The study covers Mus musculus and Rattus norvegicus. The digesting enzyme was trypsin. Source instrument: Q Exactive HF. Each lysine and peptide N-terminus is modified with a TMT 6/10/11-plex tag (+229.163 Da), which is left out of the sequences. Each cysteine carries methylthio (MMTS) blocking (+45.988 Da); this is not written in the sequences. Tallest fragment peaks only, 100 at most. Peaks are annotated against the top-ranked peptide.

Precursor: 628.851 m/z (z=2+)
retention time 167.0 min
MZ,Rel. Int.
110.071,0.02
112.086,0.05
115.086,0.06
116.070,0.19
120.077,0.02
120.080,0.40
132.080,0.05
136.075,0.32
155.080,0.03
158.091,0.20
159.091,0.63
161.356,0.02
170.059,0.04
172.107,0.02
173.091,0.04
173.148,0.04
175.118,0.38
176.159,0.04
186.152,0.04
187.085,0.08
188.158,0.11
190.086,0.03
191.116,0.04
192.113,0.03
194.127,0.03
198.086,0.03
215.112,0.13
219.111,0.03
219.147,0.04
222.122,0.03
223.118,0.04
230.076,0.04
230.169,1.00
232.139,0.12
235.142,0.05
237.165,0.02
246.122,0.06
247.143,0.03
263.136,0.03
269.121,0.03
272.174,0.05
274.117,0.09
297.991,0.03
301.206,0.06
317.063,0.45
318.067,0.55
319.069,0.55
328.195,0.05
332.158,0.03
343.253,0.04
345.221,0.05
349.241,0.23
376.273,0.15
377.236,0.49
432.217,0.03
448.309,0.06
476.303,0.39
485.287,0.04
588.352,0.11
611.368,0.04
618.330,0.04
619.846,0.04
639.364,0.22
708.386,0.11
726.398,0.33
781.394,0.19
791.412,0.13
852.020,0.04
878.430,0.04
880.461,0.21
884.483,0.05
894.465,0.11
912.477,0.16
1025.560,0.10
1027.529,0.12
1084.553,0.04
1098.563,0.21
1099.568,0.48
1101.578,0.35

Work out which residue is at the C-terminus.
R = arginine.

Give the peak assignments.
175.118: y1 +R, 232.139: y2 +G, 345.221: y3 +I, 618.330: y5 +SW, 781.394: y6 +Y, 880.461: y7 +V, 377.236: b1 +F, 476.303: b2 +V, 639.364: b3 +Y, 726.398: b4 +S, 912.477: b5 +W, 1025.560: b6 +I, 158.091: y1-NH3, 215.112: y2-NH3, 328.195: y3-NH3, 432.217: y7-NH3 2+, 708.386: b4-H2O, 894.465: b5-H2O, 349.241: a1, 448.309: a2, 611.368: a3, 884.483: a5, 619.846: prec-H2O 2+, 235.142: internal VY-CO, 246.122: internal SW-CO, 263.136: internal VY, 274.117: internal SW, 112.086: imm(R-NH3), 120.080: imm(F), 136.075: imm(Y), 159.091: imm(W), 230.169: tag ion

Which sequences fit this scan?
FVYSWIGR (prob. 99%)